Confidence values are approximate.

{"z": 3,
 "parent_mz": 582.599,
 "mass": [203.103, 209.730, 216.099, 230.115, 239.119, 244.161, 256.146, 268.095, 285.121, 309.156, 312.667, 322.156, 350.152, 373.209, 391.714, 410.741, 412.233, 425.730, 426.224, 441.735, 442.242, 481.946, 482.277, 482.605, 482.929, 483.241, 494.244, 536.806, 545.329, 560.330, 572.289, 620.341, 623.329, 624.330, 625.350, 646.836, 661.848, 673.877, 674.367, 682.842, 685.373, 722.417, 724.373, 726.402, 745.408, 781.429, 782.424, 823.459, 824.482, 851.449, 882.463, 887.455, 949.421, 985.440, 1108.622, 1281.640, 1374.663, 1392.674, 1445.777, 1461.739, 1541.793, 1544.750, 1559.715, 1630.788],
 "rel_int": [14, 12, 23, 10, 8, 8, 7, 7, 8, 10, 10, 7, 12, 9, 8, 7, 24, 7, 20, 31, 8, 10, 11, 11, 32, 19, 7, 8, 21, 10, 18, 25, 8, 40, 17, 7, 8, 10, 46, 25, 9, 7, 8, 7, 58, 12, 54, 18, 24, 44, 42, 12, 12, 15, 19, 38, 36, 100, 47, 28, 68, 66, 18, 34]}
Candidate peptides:
#1 WPT[Phospho]GDNIHAEHQVR[Label:13C(6)]: secure
Modified residues: phosphorylation on T3 and a heavy SILAC label on R14
Intensity explained: 24%
Cleavages seen: 6 of 13
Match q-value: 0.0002
Protein: Pumilio homolog 1 (PUM1, Q14671)
Protein positions: 110-123
Protein's organism: Homo sapiens
Measured neutral mass: 1744.775 Da
Marked peaks: a2 (256.146); y6++ (373.209); y7++ (441.735); y4 (545.329); y5 (674.367); y12-H3PO4++ (682.842); y6 (745.408); y7 (882.463); y11 (1281.640); y13-H3PO4 (1461.739); y13 (1559.715)

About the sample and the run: Source organism: Homo sapiens. Digest: trypsin. The peptides were measured on Q Exactive HF-X. Fragment m/z values are singly charged equivalents where a charge could be assigned, and as recorded otherwise.